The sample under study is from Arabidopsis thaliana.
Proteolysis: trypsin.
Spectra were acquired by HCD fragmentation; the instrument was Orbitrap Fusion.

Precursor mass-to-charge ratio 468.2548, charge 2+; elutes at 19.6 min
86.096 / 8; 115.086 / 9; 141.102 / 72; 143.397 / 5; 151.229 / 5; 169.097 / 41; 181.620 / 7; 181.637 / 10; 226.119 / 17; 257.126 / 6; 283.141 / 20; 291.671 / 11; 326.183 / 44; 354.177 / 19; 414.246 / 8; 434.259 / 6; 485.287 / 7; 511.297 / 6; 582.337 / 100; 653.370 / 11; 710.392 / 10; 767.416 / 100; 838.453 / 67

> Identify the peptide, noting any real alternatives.
- PAGGAPAAPRA, very high, 99%

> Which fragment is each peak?
582.337 is y6; 767.416 is y9; 141.102 is a2; 838.453 is y10; 326.183 is y3-NH3; 169.097 is b2; 283.141 is b4; 354.177 is b5; 226.119 is b3; 653.370 is y7; 291.671 is y6 2+; 710.392 is y8; 414.246 is y4; 485.287 is y5; 257.126 is int(AGGA)

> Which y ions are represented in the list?
y4, y5, y6, y7, y8, y9 and y10.

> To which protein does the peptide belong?
Small ribosomal subunit protein eS26x (RPS26C, Q9LYK9), residues 120 to 130; it is shared, with other genes numbering 2.